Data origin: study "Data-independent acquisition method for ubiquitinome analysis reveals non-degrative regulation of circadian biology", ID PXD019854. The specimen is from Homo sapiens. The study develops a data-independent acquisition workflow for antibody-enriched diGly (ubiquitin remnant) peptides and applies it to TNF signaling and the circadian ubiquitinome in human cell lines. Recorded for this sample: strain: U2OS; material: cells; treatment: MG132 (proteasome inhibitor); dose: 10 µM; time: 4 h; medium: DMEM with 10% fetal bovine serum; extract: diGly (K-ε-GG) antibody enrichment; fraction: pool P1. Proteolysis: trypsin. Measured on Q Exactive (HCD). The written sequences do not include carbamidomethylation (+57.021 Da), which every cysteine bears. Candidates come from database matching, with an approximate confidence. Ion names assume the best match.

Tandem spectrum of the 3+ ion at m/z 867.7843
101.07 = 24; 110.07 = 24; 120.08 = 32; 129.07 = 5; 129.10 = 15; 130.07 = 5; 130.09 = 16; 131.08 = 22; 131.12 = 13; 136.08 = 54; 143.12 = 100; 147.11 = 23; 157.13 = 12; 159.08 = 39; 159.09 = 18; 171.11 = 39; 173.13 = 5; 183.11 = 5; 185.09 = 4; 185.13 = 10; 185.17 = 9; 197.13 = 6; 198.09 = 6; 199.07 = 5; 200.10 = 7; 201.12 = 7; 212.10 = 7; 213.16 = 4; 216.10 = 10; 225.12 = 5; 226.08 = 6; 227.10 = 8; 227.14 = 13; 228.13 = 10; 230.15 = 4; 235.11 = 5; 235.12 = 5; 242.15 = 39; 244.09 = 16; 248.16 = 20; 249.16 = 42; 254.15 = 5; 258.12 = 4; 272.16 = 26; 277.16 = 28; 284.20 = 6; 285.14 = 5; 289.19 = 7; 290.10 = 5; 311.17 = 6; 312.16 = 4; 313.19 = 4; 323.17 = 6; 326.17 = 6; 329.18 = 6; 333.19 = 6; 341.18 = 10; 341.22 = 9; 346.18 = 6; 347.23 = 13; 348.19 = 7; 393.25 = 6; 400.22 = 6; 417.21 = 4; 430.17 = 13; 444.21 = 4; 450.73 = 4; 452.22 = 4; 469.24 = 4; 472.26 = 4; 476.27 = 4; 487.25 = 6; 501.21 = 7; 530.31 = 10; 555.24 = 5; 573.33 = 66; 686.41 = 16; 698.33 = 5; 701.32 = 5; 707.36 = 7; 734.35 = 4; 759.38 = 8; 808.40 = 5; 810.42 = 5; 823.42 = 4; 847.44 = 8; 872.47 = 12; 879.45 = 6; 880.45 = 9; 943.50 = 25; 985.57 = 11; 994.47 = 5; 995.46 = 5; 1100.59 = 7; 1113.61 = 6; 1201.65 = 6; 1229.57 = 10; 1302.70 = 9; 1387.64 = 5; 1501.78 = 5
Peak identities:
| m/z | ion |
|---|---|
| 573.33 | y5 |
| 159.08 | b2 |
| 272.16 | b3 |
| 101.07 | immonium Q |
| 147.11 | y1 |
| 131.08 | a2 |
| 248.16 | y2 |
| 159.09 | immonium W |
| 686.41 | y6 |
| 130.09 | y1-NH3 |
| 129.10 | y1-H2O |
| 430.17 | internal-NEW |
| 347.23 | y3 |
| 985.57 | y8 |
| 1302.70 | y11 |
| 501.21 | internal-NEWA |
| 1100.59 | y9 |
| 707.36 | y12-NH3²⁺ |
| 329.18 | internal-LQS |
| 487.25 | b5 |
| 326.17 | internal-PEV |
| 1201.65 | y10 |
| 311.17 | internal-LQS-H2O |
| 400.22 | b4 |
| 254.15 | b3-H2O |
| 1501.78 | y13 |
| 313.19 | internal-ALQ |
| 230.15 | y2-H2O |
| 469.24 | b5-H2O |
| 476.27 | y4 |
| 444.21 | internal-SINE |
Proposed sequence: SALQSINEWAAQTTDGK(+114.04)LPEVTK
Confidence in the match: 90%
Other candidates: none
PTMs: a diglycine remnant of ubiquitin on K17
Chemical formula: C112H181N31O40
Theoretical neutral mass: 2600.3082 Da
Mass error: +8.8 ppm
Intensity explained: 35%
Bonds covered: 15 of 22
Protein match: Serpin H1 (SERPINH1, P50454)
Neutral mass: 2600.331 Da
Stretches of unproven order: S1-A2, I6-A10, A11-Q12, G16-K17